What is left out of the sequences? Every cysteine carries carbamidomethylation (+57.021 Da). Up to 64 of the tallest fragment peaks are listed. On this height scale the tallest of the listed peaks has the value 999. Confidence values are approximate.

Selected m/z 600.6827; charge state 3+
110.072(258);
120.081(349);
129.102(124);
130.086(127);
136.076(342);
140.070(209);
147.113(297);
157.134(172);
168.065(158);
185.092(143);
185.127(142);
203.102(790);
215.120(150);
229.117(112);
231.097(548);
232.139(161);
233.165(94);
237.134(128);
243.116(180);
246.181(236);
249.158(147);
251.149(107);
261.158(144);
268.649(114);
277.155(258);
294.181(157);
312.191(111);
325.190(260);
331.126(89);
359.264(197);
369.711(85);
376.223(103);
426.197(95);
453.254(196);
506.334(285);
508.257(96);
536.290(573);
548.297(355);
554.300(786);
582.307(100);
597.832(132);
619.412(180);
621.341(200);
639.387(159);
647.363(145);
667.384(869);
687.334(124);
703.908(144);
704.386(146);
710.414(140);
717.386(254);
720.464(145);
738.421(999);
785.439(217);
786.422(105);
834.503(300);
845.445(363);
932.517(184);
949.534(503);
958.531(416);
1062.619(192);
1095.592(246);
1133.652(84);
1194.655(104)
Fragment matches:
147.113: y1 +K
246.181: y2 +V
359.264: y3 +L
506.334: y4 +F
619.412: y5 +L
720.464: y6 +T
834.503: y7 +N
949.534: y8 +D
1062.619: y9 +L
1133.652: y10 +A
554.300: b5
667.384: b6 +L
738.421: b7 +A
129.102: y1-H2O
130.086: y1-NH3
243.116: b2-H2O
294.181: b3-CH4SO
453.254: b4-H2O
536.290: b5-H2O
639.387: a6
157.134: LA-CO internal
185.127: LA internal
229.117: LD internal
233.165: LF-CO internal
261.158: LF internal
331.126: DNT internal
120.081: immonium F
ID: M(ox)IPIT(-h2o)LALDNTLFLVK
Conf.: weak
Precursor neutral mass: 1799.026 Da

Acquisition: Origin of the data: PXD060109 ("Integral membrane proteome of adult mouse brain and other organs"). Material from Mus musculus was analysed. Experimental condition: genotype: wild type; material: intestine; extract: integral membrane fraction (carbonate-extracted); time: adult. Enzyme used for proteolysis: trypsin.